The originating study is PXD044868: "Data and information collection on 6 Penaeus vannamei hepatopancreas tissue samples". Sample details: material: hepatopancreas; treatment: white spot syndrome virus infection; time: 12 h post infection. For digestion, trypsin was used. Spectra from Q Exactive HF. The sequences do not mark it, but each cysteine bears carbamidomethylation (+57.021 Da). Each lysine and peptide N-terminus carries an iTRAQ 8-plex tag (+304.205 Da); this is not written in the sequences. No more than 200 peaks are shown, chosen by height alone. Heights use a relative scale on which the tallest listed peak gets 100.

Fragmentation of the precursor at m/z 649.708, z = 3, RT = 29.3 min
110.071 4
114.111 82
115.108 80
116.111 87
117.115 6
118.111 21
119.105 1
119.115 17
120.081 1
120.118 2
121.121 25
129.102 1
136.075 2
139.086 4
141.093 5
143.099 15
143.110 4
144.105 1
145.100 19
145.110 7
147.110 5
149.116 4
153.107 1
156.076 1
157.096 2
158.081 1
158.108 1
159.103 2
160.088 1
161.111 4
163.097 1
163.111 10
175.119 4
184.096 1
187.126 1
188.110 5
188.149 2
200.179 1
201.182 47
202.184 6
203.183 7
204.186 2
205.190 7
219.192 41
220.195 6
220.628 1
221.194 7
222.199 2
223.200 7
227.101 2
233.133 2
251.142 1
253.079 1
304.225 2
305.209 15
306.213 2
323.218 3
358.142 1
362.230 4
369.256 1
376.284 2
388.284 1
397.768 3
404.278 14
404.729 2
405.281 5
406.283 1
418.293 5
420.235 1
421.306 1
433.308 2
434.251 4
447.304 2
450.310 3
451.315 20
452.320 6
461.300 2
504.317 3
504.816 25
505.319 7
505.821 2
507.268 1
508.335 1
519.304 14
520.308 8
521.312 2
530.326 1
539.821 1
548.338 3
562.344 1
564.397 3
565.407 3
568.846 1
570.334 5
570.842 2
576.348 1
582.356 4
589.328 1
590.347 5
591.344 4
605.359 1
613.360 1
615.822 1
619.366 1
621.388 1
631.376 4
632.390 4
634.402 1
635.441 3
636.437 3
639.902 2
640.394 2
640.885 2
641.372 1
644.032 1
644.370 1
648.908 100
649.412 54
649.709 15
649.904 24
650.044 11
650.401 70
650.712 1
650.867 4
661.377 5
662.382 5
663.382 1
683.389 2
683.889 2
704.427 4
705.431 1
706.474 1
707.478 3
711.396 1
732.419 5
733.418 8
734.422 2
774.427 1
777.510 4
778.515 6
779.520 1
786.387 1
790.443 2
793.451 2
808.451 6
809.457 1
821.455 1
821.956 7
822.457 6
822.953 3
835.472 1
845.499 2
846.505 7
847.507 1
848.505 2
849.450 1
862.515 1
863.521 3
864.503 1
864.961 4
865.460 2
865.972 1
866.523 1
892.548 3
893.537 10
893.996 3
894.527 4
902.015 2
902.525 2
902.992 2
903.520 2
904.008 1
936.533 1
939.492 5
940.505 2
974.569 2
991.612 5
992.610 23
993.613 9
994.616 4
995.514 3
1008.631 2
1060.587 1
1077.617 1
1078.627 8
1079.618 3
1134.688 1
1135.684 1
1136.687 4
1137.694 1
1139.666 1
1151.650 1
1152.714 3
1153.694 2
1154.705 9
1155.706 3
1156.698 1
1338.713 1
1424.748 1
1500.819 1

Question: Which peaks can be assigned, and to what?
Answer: 451.315 y1 +K, 582.356 y2 +M, 711.396 y3 +E, 808.451 y4 +P, 404.729 y4++, 939.492 y5 +M, 793.451 y8++ +KVD, 362.230 b1 +G, 397.768 b2++ +K, 447.304 b3++ +V, 1008.631 b4 +D, 504.816 b4++, 1139.666 b5 +M, 570.334 b5++, 683.389 b7++ +PE, 433.308 y1-H2O, 790.443 y4-H2O, 777.510 b2-NH3, 991.612 b4-NH3, 644.032 p-NH3+++, 649.709 p+++, 114.111 tag reporter, 115.108 tag reporter, 116.111 tag reporter, 117.115 tag reporter, 118.111 tag reporter, 119.105 tag reporter, 119.115 tag reporter, 120.118 tag reporter, 121.121 tag reporter, 452.320 y1 13C, 505.319 b4++ 13C, 505.821 b4++ 13C2, 644.370 p-NH3+++ 13C, 650.044 p+++ 13C, 683.889 b7++ 13C, 809.457 y4 13C

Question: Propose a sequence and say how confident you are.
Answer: GKVDMPEMK (99%)

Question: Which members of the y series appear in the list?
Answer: y1, y2, y3, y4, y5 and y8.

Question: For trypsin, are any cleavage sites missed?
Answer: Missed cleavage count: 1; located after K2.

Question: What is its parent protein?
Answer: Uncharacterized protein (C7M84_008331, A0A3R7QAY8), residues 12 to 20.